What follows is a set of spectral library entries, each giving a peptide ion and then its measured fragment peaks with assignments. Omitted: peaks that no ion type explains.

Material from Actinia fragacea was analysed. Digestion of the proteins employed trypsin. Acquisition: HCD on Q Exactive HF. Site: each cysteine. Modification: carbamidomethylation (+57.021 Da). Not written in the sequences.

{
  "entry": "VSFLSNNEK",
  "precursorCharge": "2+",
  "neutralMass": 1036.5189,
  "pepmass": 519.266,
  "peaks": [[102.055, 8, "imm E"], [120.080, 100, "imm F"], [129.102, 15, "y1-H2O"], [130.086, 5, "y1-NH3"], [147.112, 12, "y1"], [159.112, 32, "a2"], [169.096, 4, "b2-H2O"], [187.107, 27, "b2"], [201.122, 3, "internal LS"], [202.081, 4, "internal SN"], [207.112, 20, "internal SF-CO"], [233.164, 19, "internal FL-CO"], [235.106, 12, "internal SF"], [244.107, 6, "y4-NH3^2"], [258.144, 11, "y2-H2O"], [261.158, 6, "internal FL"], [276.154, 10, "y2"], [316.164, 18, "b3-H2O"], [390.197, 11, "y3"], [445.166, 5, "internal SNNE"], [487.211, 3, "y4-NH3"], [504.239, 10, "y4"], [574.243, 7, "y5-NH3"], [591.270, 81, "y5"], [686.341, 3, "y6-H2O"], [687.326, 6, "y6-NH3"], [704.353, 56, "y6"], [834.399, 3, "y7-NH3"], [851.421, 41, "y7"], [920.437, 5, "y8-H2O"], [921.430, 5, "y8-NH3"], [938.453, 50, "y8"]]
}
Reliability: very strong

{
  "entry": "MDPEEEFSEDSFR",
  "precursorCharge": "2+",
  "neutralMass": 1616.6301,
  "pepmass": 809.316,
  "peaks": [[120.080, 18, "imm F"], [175.118, 47, "y1"], [342.128, 16, "internal DPE"], [356.143, 39, "internal PEE"], [409.217, 48, "y3"], [485.186, 28, "internal PEEE"], [524.243, 18, "y4"], [653.281, 20, "y5"], [677.280, 27, "y11-H2O^2"], [686.286, 88, "y11^2"], [740.317, 55, "y6"], [887.384, 68, "y7"], [1016.425, 64, "y8"], [1145.473, 100, "y9"], [1274.508, 54, "y10"], [1371.564, 40, "y11"]]
}
Reliability: very strong

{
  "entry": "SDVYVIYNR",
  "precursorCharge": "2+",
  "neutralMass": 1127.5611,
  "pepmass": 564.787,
  "peaks": [[136.075, 52, "imm Y"], [175.071, 13, "a2"], [175.118, 26, "y1"], [203.065, 42, "b2"], [272.134, 10, "y2-NH3"], [274.138, 9, "a3"], [302.133, 53, "b3"], [435.196, 15, "y3-NH3"], [452.223, 44, "y3"], [465.194, 15, "b4"], [664.374, 90, "y5"], [827.436, 100, "y6"], [926.499, 15, "y7"]]
}
Reliability: very strong